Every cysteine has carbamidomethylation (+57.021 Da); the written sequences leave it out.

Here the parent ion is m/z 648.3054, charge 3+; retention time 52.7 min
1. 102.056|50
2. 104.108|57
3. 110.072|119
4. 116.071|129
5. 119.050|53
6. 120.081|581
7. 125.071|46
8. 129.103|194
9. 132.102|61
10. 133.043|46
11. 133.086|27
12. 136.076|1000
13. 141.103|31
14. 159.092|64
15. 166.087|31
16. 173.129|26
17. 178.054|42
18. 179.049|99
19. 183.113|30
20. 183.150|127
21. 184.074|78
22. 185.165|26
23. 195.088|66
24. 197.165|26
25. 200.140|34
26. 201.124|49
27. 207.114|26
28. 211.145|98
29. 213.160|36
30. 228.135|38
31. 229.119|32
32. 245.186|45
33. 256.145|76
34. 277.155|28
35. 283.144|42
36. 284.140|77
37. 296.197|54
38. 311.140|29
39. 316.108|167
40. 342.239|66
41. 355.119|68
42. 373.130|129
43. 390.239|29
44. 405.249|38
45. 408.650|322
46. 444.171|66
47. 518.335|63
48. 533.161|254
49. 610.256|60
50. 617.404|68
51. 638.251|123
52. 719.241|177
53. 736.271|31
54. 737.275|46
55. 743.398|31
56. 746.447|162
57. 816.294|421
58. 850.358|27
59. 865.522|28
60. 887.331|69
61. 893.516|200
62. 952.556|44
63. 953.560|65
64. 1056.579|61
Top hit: KYILVEFYAPWCGHC (prob. 99%)
Modified residues: only the fixed ones; Molecular formula: C92H127N21O22S2; Calculated mass: 1941.8906 Da; Share of listed intensity explained: 75%; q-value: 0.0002
Fragment ions: imm(Y) 136.076; imm(F) 120.081; y6 816.294; y6^2 408.650; y4 533.161; b7 893.516; y5 719.241; y2 316.108; b6 746.447; y3 373.130; PWCGH internal 638.251; imm(H) 110.072; y1 179.049; PW internal 284.140; PW-28 internal 256.145; y7 887.331; b5 617.404; y3-18 355.119; y7^2 444.171; GH internal 195.088; imm(W) 159.092; b4 518.335; b8 1056.579; imm(E) 102.056; VE-28 internal 201.124; imm(C(cam)) 133.043; FY-28 internal 283.144; b3 405.249; LV internal 213.160; VE internal 229.119; YIL internal 390.239; FY internal 311.140; YI internal 277.155; a7 865.522; LV-28 internal 185.165

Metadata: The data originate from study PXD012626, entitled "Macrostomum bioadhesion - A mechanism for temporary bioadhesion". The sample originates from Macrostomum lignano. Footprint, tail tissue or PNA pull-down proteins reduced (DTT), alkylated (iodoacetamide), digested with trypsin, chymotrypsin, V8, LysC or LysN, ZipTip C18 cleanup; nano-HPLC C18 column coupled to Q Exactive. Sample details: strain: DV1; material: tail tissue; extract: deglycosylated. Digestion protease: Lys-N. Spectra were acquired by HCD fragmentation; the instrument was Q Exactive.